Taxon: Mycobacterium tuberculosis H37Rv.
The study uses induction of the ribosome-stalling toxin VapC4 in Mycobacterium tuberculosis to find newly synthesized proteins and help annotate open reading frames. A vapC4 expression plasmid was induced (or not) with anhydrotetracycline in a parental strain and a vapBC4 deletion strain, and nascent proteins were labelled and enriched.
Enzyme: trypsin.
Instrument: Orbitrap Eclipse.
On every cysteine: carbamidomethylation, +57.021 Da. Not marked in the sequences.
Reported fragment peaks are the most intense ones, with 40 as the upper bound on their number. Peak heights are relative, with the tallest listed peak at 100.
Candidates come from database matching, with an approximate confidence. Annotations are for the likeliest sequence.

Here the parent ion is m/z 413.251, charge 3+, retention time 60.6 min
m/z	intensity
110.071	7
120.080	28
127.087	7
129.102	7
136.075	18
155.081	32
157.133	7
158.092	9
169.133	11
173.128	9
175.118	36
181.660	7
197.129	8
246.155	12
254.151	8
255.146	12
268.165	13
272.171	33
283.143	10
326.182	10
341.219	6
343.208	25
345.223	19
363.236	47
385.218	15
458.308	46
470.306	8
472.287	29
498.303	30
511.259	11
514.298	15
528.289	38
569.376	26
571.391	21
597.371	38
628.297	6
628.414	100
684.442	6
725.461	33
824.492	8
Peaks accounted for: b2-NH3++ at 127.087, y1-NH3 at 158.092, y1 at 175.118, y2 at 246.155, y3-NH3 at 326.182, y3 at 343.208, b3 at 385.218, a4 at 470.306, b4 at 498.303, y5-NH3 at 511.259, y5 at 528.289, a5 at 569.376, b5 at 597.371, b7 at 824.492
Putative peptide: LRDLVINAPAR - firm
Formula: C54H96N18O15; Monoisotopic mass: 1236.7303 Da; Explained intensity: 34%; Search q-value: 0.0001; Species: Mycobacterium tuberculosis; Neutral mass: 1236.731 Da; Residues whose order the peaks leave open: L1-D3
Probably co-isolated: VPGIIVAR, 2+, precursor 412.77. Ions: b2 at 197.129, b3 at 254.151, y3 at 345.223, y4 at 458.308, y5 at 571.391, y6 at 628.414, y7 at 725.461